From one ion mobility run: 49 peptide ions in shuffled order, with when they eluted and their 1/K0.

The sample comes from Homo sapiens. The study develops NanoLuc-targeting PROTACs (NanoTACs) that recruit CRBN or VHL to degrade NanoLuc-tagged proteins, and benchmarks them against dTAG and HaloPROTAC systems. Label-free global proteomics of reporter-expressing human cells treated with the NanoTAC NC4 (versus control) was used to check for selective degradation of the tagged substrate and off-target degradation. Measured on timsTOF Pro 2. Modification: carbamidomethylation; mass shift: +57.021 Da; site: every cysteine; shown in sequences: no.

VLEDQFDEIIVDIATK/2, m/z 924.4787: 111.1 min, 1/K0 1.119
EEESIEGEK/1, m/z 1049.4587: 14.6 min, 1/K0 1.410
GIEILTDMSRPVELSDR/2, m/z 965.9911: 91.0 min, 1/K0 1.175
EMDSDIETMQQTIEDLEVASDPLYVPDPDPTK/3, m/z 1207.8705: 117.0 min, 1/K0 1.111
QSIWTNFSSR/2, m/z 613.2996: 69.9 min, 1/K0 0.900
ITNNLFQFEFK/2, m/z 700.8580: 95.8 min, 1/K0 0.949
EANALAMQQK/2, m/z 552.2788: 38.2 min, 1/K0 0.872
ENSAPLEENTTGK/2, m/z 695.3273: 35.9 min, 1/K0 0.922
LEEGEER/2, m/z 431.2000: 35.9 min, 1/K0 0.761
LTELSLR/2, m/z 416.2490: 66.8 min, 1/K0 0.761
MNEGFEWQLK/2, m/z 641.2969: 79.0 min, 1/K0 0.914
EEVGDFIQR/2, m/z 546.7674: 59.4 min, 1/K0 0.831
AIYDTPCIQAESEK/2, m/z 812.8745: 62.9 min, 1/K0 1.021
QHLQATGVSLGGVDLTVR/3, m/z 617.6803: 78.5 min, 1/K0 0.925
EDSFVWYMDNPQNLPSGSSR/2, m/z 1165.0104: 95.4 min, 1/K0 1.225
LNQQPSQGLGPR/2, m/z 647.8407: 38.7 min, 1/K0 0.899
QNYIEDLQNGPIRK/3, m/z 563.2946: 66.4 min, 1/K0 0.816
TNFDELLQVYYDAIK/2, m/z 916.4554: 112.3 min, 1/K0 1.102
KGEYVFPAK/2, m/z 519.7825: 39.2 min, 1/K0 0.824
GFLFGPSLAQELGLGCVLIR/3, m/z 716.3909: 116.2 min, 1/K0 0.955
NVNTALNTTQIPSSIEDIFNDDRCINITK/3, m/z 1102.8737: 104.9 min, 1/K0 1.118
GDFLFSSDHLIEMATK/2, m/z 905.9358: 97.5 min, 1/K0 1.163
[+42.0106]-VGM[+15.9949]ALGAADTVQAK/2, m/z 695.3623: 68.3 min, 1/K0 0.982
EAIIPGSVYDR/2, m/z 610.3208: 65.5 min, 1/K0 0.910
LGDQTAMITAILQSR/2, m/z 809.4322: 98.4 min, 1/K0 1.046
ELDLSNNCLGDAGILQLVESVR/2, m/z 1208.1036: 112.6 min, 1/K0 1.256
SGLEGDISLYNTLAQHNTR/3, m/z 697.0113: 84.0 min, 1/K0 0.910
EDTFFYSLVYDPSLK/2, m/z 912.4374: 106.0 min, 1/K0 1.119
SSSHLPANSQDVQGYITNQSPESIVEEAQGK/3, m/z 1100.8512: 90.0 min, 1/K0 1.044
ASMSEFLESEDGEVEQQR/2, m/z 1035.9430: 82.7 min, 1/K0 1.126
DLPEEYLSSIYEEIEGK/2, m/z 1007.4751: 113.2 min, 1/K0 1.143
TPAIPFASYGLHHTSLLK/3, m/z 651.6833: 83.7 min, 1/K0 0.905
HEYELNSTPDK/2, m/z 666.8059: 34.9 min, 1/K0 0.914
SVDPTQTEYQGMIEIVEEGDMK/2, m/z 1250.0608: 102.6 min, 1/K0 1.268
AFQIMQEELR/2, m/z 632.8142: 76.7 min, 1/K0 0.923
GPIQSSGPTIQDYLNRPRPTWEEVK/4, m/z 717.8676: 85.3 min, 1/K0 0.927
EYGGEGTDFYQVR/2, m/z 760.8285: 64.6 min, 1/K0 0.986
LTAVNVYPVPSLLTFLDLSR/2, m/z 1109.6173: 117.9 min, 1/K0 1.235
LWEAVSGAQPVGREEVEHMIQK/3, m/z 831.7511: 81.6 min, 1/K0 1.031
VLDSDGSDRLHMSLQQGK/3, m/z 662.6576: 54.8 min, 1/K0 0.882
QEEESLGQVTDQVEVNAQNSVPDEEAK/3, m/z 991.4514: 86.0 min, 1/K0 1.013
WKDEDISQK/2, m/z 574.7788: 17.2 min, 1/K0 0.875
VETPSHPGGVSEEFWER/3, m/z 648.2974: 68.3 min, 1/K0 0.824
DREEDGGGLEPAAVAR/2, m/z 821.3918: 47.4 min, 1/K0 1.008
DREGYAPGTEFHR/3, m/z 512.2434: 39.6 min, 1/K0 0.810
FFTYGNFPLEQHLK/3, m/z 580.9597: 89.3 min, 1/K0 0.857
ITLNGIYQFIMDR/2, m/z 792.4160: 111.6 min, 1/K0 1.033
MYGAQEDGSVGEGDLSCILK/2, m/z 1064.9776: 89.8 min, 1/K0 1.138
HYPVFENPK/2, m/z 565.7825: 42.5 min, 1/K0 0.888